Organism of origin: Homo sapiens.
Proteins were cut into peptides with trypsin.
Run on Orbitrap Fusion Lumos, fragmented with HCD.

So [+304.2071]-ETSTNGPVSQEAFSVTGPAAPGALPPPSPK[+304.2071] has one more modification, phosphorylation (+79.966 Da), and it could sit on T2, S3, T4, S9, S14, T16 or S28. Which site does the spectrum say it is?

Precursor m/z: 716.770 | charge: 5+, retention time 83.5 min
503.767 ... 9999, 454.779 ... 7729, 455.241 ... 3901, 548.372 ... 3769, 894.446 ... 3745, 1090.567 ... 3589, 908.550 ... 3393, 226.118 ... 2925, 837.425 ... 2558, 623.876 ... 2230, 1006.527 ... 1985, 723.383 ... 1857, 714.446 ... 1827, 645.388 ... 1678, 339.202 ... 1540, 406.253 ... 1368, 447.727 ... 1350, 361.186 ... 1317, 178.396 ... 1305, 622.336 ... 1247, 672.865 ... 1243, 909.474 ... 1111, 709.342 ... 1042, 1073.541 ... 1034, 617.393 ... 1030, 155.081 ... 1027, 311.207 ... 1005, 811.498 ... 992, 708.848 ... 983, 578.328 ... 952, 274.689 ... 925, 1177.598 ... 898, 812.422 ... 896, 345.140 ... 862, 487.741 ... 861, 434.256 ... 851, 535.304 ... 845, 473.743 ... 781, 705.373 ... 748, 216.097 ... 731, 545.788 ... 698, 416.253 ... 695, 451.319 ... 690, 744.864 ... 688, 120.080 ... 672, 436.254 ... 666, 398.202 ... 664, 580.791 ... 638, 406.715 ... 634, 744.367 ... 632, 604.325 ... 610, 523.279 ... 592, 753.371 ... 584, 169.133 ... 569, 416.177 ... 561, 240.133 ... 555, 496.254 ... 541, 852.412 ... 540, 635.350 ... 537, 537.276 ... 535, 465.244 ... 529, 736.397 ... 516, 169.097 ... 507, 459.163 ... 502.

Judged by y5²⁺ at 455.241, y6²⁺ at 503.767 and y6 at 1006.527, the fit is to S28 and not to T16. Putting the modification on S28 matches y5²⁺ at 455.241, y6²⁺ at 503.767 and y6 at 1006.527; putting it on S14 does not. y5²⁺ at 455.241, y6²⁺ at 503.767 and y6 at 1006.527 will fit S28 but will not fit S9. The modified residue is S28: [+304.2071]-ETSTNGPVSQEAFSVTGPAAPGALPPPS[+79.9663]PK[+304.2071].

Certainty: firm, 99%
Assignments: y6²⁺ (503.77), y6-H3PO4²⁺ (454.78), y5²⁺ (455.24), y2 (548.37), b6 (894.45), b8 (1090.57), y6-H3PO4 (908.55), internal GPA (226.12), b5 (837.43), y10-H3PO4²⁺ (623.88), y6 (1006.53), b4 (723.38), y4-H3PO4 (714.45), internal PGAL (339.20), y5-H3PO4²⁺ (406.25), b3 (622.34), y10²⁺ (672.87), y5 (909.47), b8-NH3 (1073.54), y3-H3PO4 (617.39), internal GP (155.08), y5-H3PO4 (811.50), y2²⁺ (274.69), b9 (1177.60), y4 (812.42), internal SQE (345.14), b1 (434.26), b2 (535.30), b4-H2O (705.37), internal TN (216.10), y1 (451.32), immonium F (120.08), internal PGALP (436.25), y4-NH3²⁺ (398.20), y4²⁺ (406.72), b3-H2O (604.33), internal SQEA (416.18), internal PAA (240.13), internal PAAPGA (465.24), internal PA (169.10), internal PPPS[+79.9663] (459.16)